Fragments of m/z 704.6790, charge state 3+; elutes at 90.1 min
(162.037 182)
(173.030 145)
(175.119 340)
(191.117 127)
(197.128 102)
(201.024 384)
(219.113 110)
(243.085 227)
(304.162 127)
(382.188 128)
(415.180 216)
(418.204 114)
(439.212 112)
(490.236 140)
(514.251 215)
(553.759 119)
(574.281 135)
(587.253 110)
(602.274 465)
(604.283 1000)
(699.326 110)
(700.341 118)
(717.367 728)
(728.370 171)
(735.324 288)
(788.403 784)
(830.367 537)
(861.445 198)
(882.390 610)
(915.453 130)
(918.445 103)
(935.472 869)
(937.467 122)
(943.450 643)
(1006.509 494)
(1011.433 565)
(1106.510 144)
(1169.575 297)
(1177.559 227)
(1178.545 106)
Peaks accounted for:
604.283: y4
935.472: y7
788.403: y6
717.367: y5
943.450: b8
830.367: b7
1006.509: y8
602.274: b5
175.119: y1
1169.575: y9
1177.559: b10
1106.510: b9
490.236: y3
574.281: a5
915.453: a8
382.188: b3
191.117: internal AF-CO
304.162: y2
553.759: b9 2+
700.341: y5-NH3
439.212: b4
587.253: y4-NH3
699.326: b6
219.113: internal AF
918.445: y7-NH3
Candidates: {"MIHGYPMIYAFALNWER": "99%"}
PTMs: none | Precursor mass error: +1.4 ppm | Matched intensity: 69% | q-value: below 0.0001 | From protein: Sulfotransferase 1B1 (Sult1b1, Q9QWG7) | Position in protein: 14-30 | Protein's organism: Mus musculus | Order taken from the database: M1-H3

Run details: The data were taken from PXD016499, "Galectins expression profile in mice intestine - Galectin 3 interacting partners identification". The biological material was derived from Mus musculus. Proteins were proteolysed with trypsin. The method of fragmentation was HCD.